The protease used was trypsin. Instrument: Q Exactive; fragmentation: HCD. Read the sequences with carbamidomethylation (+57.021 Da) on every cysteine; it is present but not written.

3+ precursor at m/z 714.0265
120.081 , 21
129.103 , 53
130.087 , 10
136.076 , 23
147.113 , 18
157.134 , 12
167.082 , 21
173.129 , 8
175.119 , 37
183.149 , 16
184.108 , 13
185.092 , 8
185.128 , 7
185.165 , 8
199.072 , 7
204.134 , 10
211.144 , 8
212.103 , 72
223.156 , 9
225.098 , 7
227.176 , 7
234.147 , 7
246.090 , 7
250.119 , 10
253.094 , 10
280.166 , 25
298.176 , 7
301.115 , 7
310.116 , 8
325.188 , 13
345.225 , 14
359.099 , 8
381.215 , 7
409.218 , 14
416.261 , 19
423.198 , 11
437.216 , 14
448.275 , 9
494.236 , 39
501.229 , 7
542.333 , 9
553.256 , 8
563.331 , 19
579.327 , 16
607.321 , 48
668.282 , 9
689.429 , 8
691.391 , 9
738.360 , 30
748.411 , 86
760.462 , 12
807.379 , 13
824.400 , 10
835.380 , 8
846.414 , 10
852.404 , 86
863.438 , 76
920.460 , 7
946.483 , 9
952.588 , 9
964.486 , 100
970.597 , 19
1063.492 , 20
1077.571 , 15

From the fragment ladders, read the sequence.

Precursor m/z 714.0265 at 3+ works out to 2139.058 Da neutral mass.

y ladder, starting at 19.018 for water plus a proton, read from the C-terminus:
y1 175.119: +156.101 = R
y3 345.225: +170.106 = a mass that would fit A + V, or G + L/I
y4 416.261: +71.036 = A
y5 563.331: +147.070 = F
y6 691.391: +128.060 = Q
y7 748.411: +57.020 = G
y8 863.438: +115.027 = D
y9 964.486: +101.048 = T
y10 1077.571: +113.085 = L/I
MH+ minus the last y ion: 1062.49 = a gap, left open

The b ladder begins at 1.007 (a proton) and is read from the N-terminus:
b2 185.128: +184.121 = a mass that would fit A + L/I
b4 437.216: +252.088 = a mass that would fit D + H
b5 494.236: +57.020 = G
b6 607.321: +113.085 = L/I
b7 738.360: +131.039 = M
b8 852.404: +114.044 = N
b10 1063.492: +211.088 = a mass that would fit N + P

What the steps support is [184.121][252.088]GLMN[211.088]LTDGQFA[170.106]R; they leave the rest open. Each L may be isoleucine.

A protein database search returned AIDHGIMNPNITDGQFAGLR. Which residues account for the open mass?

- AI: calculated 184.121, observed 184.121
- DH: calculated 252.086, observed 252.088
- PN: calculated 211.096, observed 211.088
- GL: calculated 170.106, observed 170.106
Total: 2139.053 Da calculated, 2139.058 Da from the precursor.

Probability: 99%
Peak labels: 120.081 is F immonium, 157.134 is a_2, 175.119 is y_1, 184.108 is internal NP-CO, 185.128 is b_2, 212.103 is internal NP, 225.098 is internal DH-CO, 246.090 is internal MN, 253.094 is internal DH, 301.115 is internal DGQ, 310.116 is internal DHG, 325.188 is internal PNI, 345.225 is y_3, 409.218 is a_4, 416.261 is y_4, 423.198 is internal IDHG, 437.216 is b_4, 494.236 is b_5, 563.331 is y_5, 579.327 is a_6, 607.321 is b_6, 691.391 is y_6, 738.360 is b_7, 748.411 is y_7, 835.380 is b_8-NH3, 846.414 is y_8-NH3, 852.404 is b_8, 863.438 is y_8, 946.483 is y_9-H2O, 964.486 is y_9, 1063.492 is b_10, 1077.571 is y_10